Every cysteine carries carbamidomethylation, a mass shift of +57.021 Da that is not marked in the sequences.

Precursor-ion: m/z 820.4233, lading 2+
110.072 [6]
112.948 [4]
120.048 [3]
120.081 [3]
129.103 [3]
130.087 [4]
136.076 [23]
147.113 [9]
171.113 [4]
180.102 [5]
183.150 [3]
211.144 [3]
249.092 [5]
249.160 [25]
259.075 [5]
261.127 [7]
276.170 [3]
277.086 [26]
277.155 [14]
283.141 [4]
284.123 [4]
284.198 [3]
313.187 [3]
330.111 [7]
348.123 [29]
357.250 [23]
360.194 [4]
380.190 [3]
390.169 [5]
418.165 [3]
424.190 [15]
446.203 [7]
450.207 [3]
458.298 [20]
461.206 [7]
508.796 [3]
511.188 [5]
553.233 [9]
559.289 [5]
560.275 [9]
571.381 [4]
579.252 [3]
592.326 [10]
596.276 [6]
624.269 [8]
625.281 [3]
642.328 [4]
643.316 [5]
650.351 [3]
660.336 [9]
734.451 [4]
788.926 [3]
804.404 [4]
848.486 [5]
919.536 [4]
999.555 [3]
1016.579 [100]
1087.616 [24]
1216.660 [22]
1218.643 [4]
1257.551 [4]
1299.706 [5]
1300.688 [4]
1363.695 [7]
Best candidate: YLM[Oxidation]EAPANYITPIK (0.99)
Modified residues: oxidation on M3; Molecular formula: C76H118N16O22S; Calculated monoisotopic mass: 1638.8327 Da; Precursor error: -0.4 ppm; Intensity explained: 81%; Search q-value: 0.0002; Order not fixed by the main ion series: Y1-L2, P6-A7, P12-I13
Identified fragments: y1-H2O (129.103), y1-NH3 (130.087), immonium Y (136.076), y1 (147.113), internal-PI-CO (183.150), internal-PI (211.144), internal-M[Oxidation]E-CO (249.092), a2 (249.160), internal-M[Oxidation]E-H2O (259.075), internal-LM[Oxidation] (261.127), internal-M[Oxidation]E (277.086), b2 (277.155), internal-PAN (283.141), internal-M[Oxidation]EA-H2O (330.111), internal-M[Oxidation]EA (348.123), y3 (357.250), b3-CH4SO (360.194), internal-LM[Oxidation]E (390.169), b3 (424.190), internal-PANY (446.203), y4 (458.298), internal-LM[Oxidation]EA (461.206), y9 2+ (508.796), b4 (553.233), internal-PANYI (559.289), b5-CH4SO (560.275), y5 (571.381), a5 (596.276), b5 (624.269), internal-PANYIT (660.336), y6 (734.451), y7 (848.486), y9-NH3 (999.555), y9 (1016.579), y10 (1087.616), y11 (1216.660), y12 (1363.695)

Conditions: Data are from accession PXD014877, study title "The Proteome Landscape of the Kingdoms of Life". The protease here was trypsin. MS2 spectra: HCD, acquired on Q Exactive.